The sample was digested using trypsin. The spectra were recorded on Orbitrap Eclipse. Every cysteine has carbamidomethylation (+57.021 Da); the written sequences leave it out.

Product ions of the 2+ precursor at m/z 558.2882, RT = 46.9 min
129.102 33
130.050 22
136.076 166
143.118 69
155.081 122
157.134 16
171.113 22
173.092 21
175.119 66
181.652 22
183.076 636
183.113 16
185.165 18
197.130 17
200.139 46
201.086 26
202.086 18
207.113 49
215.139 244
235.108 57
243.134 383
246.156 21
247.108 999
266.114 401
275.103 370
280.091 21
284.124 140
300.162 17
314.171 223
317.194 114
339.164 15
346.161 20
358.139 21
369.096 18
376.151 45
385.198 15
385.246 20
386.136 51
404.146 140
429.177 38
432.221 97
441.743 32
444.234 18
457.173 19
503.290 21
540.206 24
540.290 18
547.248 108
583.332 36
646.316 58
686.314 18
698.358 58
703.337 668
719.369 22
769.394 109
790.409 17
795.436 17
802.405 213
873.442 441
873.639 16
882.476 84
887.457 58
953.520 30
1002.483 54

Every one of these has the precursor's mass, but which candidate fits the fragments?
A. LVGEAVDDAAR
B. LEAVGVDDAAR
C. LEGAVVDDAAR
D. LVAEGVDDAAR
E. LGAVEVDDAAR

Selected: B, LEAVGVDDAAR. Compare the matched b and y ions: 7 for A, 12 for B, 9 for C, 8 for D and 8 for E.

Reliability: 0.99
Peak identities: 175.12 y1; 246.16 y2; 317.19 y3; 432.22 y4; 547.25 y5; 646.32 y6; 703.34 y7; 802.41 y8; 873.44 y9; 1002.48 y10; 243.13 b2; 314.17 b3; 686.31 y7-NH3; 215.14 a2
Probably mixed in: YALADSHLAR/2 at m/z 558.79, with 235.11 b2; 583.33 y5; 698.36 y6; 769.39 y7; 882.48 y8; 953.52 y9